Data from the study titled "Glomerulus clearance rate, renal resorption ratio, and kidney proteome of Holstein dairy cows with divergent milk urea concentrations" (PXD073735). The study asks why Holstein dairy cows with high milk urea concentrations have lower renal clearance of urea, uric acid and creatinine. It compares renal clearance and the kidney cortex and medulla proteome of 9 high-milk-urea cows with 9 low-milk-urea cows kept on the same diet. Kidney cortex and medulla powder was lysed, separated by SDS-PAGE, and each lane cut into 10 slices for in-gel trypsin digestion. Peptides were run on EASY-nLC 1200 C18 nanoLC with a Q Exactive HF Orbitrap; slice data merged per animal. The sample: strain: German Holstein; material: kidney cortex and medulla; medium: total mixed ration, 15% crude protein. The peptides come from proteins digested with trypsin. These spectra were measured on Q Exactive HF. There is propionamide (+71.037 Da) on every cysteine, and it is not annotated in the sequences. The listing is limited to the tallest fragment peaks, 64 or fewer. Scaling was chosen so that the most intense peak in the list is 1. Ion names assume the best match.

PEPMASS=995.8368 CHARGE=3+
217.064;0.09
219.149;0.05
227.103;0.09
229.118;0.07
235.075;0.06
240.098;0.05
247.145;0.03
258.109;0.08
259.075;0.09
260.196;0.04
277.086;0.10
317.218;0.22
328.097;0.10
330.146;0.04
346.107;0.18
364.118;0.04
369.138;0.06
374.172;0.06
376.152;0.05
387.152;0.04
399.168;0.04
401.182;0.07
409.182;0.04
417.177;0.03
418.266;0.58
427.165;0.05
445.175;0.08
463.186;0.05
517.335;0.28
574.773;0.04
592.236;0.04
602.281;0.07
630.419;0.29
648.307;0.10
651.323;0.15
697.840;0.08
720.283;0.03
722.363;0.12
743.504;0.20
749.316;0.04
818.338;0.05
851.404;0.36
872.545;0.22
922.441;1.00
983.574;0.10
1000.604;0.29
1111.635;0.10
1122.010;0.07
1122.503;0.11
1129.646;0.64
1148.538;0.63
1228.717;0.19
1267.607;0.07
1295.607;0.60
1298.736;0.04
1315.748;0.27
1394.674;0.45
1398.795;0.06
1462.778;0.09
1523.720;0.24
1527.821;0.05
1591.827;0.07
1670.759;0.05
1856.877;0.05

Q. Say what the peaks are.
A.
260.196	y2
317.218	y3
418.266	y4
517.335	y5
630.419	y6
743.504	y7
872.545	y8
1000.604	y9
1129.646	y10
1228.717	y11
1315.748	y12
1462.778	y13
1591.827	y14
330.146	b3
401.182	b4
651.323	b6
722.363	b7
851.404	b8
922.441	b9
1148.538	b11
574.773	b11++
1295.607	b12
648.307	b12++
1394.674	b13
697.840	b13++
1523.720	b14
1670.759	b15
1122.010	b20++
983.574	y9-NH3
1111.635	y10-H2O
1527.821	y14-CH4SO
1267.607	a12
217.064	M(ox)S-H2O internal
219.149	FV-CO internal
227.103	PE internal
229.118	VE internal
235.075	M(ox)S internal
240.098	EQ-H2O internal
247.145	FV internal
258.109	EQ internal
259.075	EM(ox)-H2O internal
277.086	EM(ox) internal
346.107	EM(ox)S-H2O internal
364.118	EM(ox)S internal
369.138	EQE-H2O internal
374.172	PEF internal
376.152	VEM(ox) internal
387.152	EQE internal
409.182	HAEA internal
463.186	VEM(ox)S internal
602.281	PEFVE internal
749.316	PEFVEM(ox) internal
1122.503	b20++ M+1

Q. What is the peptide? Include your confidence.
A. (pyro)-QFAAIHAEAPEFVEM(ox)SVEQEILVTGIK - 99%

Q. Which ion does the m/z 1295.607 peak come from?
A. m/z: 1295.607 | Ion: b12 | Description: the first 12 residues (QFAAIHAEAPEF), charge 1+

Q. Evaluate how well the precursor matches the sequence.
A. The calculated m/z equals 995.8353; accordingly, the error equals +1.5 ppm.

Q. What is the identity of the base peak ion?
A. That peak, m/z 922.441, is b9: the first 9 residues (QFAAIHAEA), charge 1+.